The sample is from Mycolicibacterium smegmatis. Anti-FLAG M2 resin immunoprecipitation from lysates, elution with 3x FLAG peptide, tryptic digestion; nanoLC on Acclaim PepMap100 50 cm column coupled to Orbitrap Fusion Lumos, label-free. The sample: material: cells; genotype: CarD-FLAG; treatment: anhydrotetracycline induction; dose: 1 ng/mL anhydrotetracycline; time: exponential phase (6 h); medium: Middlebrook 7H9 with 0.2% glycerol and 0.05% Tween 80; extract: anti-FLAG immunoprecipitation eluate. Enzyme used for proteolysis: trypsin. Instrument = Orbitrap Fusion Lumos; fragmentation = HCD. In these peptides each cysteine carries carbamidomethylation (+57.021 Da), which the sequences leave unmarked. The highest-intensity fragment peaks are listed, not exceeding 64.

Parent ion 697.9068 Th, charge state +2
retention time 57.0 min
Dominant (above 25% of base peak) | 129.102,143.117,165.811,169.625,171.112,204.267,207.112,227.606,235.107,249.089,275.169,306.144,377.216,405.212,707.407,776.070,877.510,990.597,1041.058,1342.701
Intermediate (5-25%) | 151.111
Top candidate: YAAVIAVGYVLGAK
Reliability: probable
PTMs: none; Chemical formula: C67H107N15O17; Theoretical neutral mass: 1393.7969 Da; Share of listed intensity explained: 70%; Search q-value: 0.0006; Observed mass: 1393.799 Da; Order not shown by the fragments: Y1-A2, A6-V7, G8-L11, G12-K14
Peak identities: 275.169 y3; 707.407 y7; 877.510 y9; 990.597 y10; 235.107 b2; 306.144 b3; 405.212 b4; 129.102 y1-H2O; 207.112 a2; 377.216 a4; 143.117 AV-CO internal; 171.112 AV internal